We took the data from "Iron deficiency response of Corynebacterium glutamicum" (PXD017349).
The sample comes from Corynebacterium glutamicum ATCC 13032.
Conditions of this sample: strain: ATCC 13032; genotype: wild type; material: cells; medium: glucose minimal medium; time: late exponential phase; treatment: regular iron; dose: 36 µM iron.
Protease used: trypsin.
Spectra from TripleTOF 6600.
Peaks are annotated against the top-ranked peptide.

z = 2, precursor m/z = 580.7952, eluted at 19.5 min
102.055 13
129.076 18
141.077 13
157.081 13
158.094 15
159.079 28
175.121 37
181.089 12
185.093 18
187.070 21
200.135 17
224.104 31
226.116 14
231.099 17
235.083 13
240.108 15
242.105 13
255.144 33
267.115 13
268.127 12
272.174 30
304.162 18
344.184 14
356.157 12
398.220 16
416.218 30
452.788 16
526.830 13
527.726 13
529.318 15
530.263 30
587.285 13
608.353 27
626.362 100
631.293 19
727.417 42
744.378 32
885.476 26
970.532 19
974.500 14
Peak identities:
175.121 y1
272.174 y2
416.218 y4
529.318 y5
626.362 y6
727.417 y7
885.476 y9
158.094 y1-NH3
255.144 y2-NH3
398.220 y4-H2O
608.353 y6-H2O
159.079 TG internal
185.093 SP internal
Peptide call: SSTGTTPLGSPR
Confidence: 99%
Chemical formula: C47H81N15O19; Precursor error: -6.4 ppm; Bond coverage: 7 of 11; Protein match: Distinct helicase family with a unique C-terminal domain including a metal-binding cysteine cluster (Cgl0737, Q8NSD9); Neutral mass: 1159.576 Da